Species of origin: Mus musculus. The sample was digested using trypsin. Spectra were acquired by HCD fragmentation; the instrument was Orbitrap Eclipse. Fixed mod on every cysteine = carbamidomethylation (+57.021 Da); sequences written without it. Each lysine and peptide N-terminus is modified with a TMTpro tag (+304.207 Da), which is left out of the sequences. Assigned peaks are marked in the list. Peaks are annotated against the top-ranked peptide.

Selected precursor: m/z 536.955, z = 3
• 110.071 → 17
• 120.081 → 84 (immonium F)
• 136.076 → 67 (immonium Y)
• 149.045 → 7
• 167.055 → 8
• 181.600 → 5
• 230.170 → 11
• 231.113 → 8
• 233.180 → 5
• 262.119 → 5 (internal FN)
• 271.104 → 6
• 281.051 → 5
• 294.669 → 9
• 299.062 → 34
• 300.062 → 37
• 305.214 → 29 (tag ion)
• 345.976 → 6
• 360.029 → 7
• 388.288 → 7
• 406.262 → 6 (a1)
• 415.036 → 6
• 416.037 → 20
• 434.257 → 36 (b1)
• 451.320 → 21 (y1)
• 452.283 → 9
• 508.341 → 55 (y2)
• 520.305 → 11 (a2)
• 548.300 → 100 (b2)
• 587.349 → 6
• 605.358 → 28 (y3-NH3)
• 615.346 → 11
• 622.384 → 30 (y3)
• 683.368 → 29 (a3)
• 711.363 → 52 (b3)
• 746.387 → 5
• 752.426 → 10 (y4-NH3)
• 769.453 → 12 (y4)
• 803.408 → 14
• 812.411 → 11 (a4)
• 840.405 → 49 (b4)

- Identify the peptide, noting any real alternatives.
  ENYEFNGK
ID confidence: confident, 99%

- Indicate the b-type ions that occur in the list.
  b1, b2, b3 and b4.

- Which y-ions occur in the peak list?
  y1, y2, y3 and y4.

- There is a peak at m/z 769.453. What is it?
  m/z 769.453 corresponds to y4, i.e. the last 4 residues (FNGK), charge 1+.

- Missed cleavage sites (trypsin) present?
  Count: 0.